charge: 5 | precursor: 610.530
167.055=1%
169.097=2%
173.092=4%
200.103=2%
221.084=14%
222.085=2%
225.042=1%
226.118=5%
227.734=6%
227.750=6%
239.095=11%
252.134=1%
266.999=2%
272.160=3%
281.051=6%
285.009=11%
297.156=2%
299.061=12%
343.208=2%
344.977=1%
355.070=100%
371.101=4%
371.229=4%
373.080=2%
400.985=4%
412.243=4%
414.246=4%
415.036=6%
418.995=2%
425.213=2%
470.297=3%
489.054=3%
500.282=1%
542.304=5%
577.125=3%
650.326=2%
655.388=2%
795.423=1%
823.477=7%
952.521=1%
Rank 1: TAVVVPQPQAQPATAPQAAAAQEPAIQAPAR
Certainty: 0.90
Mods: none
Chemical formula: C133H218N40O42
Monoisotopic mass: 3047.6152 Da
Explained intensity: 15%
Bond coverage: 11 of 30
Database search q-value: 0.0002
Residues whose order the peaks leave open: T1-A2, P6-A15, P16-Q22, P24-A25, P29-R31
Annotation: y3 +PAR (343.208) | y4 +A (414.246) | y5 +Q (542.304) | y6 +I (655.388) | y8 +PA (823.477) | y8^2+ (412.243) | y9 +E (952.521) | y16^2+ (795.423) | b2 +TA (173.092) | b3 +V (272.160) | b4 +V (371.229) | b5 +V (470.297)

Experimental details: The proteins underwent trypsin digestion. Frag. method: HCD.